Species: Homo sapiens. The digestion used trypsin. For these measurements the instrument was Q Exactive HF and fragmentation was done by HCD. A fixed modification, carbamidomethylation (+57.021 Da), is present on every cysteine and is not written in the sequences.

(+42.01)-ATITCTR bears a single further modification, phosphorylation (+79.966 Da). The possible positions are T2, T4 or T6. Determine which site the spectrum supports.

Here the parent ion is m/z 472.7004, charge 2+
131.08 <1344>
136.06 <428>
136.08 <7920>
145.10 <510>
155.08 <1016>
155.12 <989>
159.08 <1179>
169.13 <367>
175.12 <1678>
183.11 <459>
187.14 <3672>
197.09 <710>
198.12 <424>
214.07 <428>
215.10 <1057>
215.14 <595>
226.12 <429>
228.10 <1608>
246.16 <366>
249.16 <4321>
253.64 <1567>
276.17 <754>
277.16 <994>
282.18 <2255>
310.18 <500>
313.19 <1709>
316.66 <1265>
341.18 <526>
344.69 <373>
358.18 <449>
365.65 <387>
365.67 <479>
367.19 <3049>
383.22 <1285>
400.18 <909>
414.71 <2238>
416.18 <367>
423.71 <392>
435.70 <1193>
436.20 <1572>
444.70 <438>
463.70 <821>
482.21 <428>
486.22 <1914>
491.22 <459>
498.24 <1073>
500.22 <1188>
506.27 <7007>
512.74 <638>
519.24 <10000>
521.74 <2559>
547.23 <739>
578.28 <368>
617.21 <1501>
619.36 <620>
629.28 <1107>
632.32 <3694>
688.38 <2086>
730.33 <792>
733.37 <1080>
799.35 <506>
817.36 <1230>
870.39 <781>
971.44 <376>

It is T4, and not T2, that fits b2 at 215.10, y5²⁺ at 365.65 and y4 at 617.21. Judged by y2 at 276.17 and y3 at 436.20, the fit is to T4 and not to T6. It sits on T4: (+42.01)-ATIT(+79.97)CTR.

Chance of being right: 99%
Fragment ions:
519.24  y4-H3PO4
632.32  y5-H3PO4
367.19  y6-H3PO4²⁺
175.12  y1
436.20  y3
617.21  y4
316.66  y5-H3PO4²⁺
733.37  y6-H3PO4
215.10  b2
463.70  parent-H2O²⁺
276.17  y2
197.09  b2-H2O
310.18  b3-H2O
423.71  parent-H3PO4²⁺
365.65  y5²⁺
416.18  y6²⁺